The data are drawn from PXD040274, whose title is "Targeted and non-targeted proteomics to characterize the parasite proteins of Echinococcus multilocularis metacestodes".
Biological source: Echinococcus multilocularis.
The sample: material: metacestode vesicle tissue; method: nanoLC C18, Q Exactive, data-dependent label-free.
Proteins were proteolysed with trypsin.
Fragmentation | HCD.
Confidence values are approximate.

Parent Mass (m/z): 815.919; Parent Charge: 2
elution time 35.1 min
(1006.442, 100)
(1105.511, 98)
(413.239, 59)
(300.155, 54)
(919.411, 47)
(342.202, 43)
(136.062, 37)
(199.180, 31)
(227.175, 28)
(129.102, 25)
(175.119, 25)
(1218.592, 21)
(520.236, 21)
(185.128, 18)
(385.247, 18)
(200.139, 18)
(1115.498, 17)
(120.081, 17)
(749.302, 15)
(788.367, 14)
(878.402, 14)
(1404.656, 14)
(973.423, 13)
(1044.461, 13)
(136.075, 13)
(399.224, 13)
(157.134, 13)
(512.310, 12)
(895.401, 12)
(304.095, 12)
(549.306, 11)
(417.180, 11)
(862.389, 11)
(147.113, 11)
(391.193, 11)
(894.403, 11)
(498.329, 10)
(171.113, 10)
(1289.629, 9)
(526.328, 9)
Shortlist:
- LLDAIVSGINDESER (secure)
Chemical formula: C68H115N19O27 | Calculated monoisotopic mass: 1629.8210 Da
Ions assigned: 175.119 = y(1), 391.193 = y(3), 520.236 = y(4), 749.302 = y(6), 862.389 = y(7), 919.411 = y(8), 1006.442 = y(9), 1105.511 = y(10), 1218.592 = y(11), 1289.629 = y(12), 1404.656 = y(13), 227.175 = b(2), 342.202 = b(3), 413.239 = b(4), 526.328 = b(5), 199.180 = a(2), 385.247 = a(4), 498.329 = a(5), 157.134 = internal-AI-CO, 185.128 = internal-AI, 300.155 = internal-LDA, 399.224 = internal-DAIV
Probably mixed in: IGMDVAASEFYQDGK (2+), giving 147.113 = y(1), 171.113 = b(2), 417.180 = b(4), 973.423 = y(8), 1044.461 = y(9), 1115.498 = y(10)